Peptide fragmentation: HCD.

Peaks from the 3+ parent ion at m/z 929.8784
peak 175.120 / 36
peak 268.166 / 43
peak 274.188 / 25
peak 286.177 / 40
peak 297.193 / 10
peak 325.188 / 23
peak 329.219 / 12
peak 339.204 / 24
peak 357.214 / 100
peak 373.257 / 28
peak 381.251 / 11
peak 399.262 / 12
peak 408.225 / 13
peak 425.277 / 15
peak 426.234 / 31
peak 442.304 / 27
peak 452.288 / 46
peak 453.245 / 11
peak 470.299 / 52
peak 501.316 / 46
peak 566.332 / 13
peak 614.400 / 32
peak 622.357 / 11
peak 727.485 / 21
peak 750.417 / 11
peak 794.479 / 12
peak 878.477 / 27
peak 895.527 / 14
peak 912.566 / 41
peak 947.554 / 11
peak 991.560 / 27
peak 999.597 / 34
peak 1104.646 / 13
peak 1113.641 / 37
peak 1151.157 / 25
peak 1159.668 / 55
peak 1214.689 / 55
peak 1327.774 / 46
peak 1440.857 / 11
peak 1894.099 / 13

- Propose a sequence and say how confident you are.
    ATLALPAGVTPVQQILTNSGQLLQVVR, probability 99%

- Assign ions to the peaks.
  y1 175.120
y2 274.188
y3 373.257
y4 501.316
y5 614.400
y6 727.485
y8 912.566
y9 999.597
y10 1113.641
y11 1214.689
y12 1327.774
y13 1440.857
y22^2 1159.668
b3 286.177
b4 357.214
b5 470.299
b9 794.479
b10 895.527
y22-NH3^2 1151.157
b3-H2O 268.166
b4-H2O 339.204
b5-H2O 452.288
a4 329.219
a5 442.304
internal PVQ 325.188
internal TLAL 399.262
internal TPVQ 426.234
internal PVQQ 453.245
internal PVQQI 566.332

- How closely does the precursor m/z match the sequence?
  With a calculated m/z of 929.8745, the error comes to +4.1 ppm.

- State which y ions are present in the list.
  y1, y2, y3, y4, y5, y6, y8, y9, y10, y11, y12, y13 and y22.

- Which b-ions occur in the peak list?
  b3, b4, b5, b9 and b10.